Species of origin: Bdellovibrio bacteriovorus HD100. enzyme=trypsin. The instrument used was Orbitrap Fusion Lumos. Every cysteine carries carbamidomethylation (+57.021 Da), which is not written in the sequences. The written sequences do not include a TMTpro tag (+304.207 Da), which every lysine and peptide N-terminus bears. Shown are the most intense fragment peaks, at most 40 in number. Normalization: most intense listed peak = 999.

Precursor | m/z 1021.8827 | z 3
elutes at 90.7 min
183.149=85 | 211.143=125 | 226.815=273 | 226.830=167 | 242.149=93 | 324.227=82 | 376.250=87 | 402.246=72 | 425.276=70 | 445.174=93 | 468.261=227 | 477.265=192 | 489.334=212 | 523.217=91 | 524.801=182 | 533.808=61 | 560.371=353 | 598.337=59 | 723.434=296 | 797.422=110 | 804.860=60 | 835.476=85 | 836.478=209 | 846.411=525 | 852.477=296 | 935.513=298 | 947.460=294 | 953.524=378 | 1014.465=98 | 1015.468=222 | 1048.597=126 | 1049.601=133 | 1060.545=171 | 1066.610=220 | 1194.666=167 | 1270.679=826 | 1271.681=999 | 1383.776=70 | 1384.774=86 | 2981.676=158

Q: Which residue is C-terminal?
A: Arginine (R)

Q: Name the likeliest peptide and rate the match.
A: AIAYETIQLDNGSLPLLTPMSEVAGR [99%]

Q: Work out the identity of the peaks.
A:
m/z 1271.681: y(12) isotope
m/z 1270.679: y(12)
m/z 846.411: y(8)
m/z 953.524: b(6)
m/z 560.371: b(3)
m/z 935.513: b(6)-H2O
m/z 723.434: b(4)
m/z 852.477: b(5)
m/z 947.460: y(9)
m/z 1066.610: b(7)
m/z 489.334: b(2)
m/z 1060.545: y(10)
m/z 1194.666: b(8)
m/z 1049.601: b(7)-H2O isotope
m/z 1048.597: b(7)-H2O
m/z 211.143: internal LP
m/z 242.149: internal IQ
m/z 445.174: internal PMSE
m/z 376.250: b(1)
m/z 183.149: internal LP-CO
m/z 324.227: internal LPL
m/z 402.246: y(4)
m/z 425.276: internal PLLT

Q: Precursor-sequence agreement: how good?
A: Compared with the calculated m/z (1021.8834), the error amounts to -0.7 ppm.

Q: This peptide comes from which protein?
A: Alanine dehydrogenase (alaDH, Q6MKC3), residues 114 to 139.

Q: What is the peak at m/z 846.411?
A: m/z 846.411 represents y(8), namely the last 8 residues (PMSEVAGR), charge 1+.

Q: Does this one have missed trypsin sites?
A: No site was missed.